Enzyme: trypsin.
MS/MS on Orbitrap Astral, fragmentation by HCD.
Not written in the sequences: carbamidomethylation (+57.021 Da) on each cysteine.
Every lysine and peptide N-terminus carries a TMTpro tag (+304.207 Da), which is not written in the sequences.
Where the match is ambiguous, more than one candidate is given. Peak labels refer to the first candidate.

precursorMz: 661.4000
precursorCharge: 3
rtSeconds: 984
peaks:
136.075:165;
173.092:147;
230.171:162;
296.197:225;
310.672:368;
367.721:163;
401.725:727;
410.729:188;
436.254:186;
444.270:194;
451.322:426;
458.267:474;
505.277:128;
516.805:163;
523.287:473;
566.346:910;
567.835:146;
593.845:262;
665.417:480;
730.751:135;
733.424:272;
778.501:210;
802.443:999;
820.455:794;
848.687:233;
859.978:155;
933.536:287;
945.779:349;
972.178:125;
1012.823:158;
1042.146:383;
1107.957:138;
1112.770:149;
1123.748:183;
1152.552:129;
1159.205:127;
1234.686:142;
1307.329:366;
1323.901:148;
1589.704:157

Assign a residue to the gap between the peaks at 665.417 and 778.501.
Subtraction gives 113.084, which matches the residue mass of leucine or isoleucine (L/I) (113.084).

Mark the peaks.
451.322,y1+ +K
566.346,y2+ +D
665.417,y3+ +V
778.501,y4+ +L
436.254,b1+ +M
523.287,b2+ +S
733.424,b4+ +PL
820.455,b5+ +S
933.536,b6+ +I
505.277,b2-H2O+
802.443,b5-H2O+
173.092,int(TA)

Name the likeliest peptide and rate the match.
MSPLSIVTALVDK [very strong]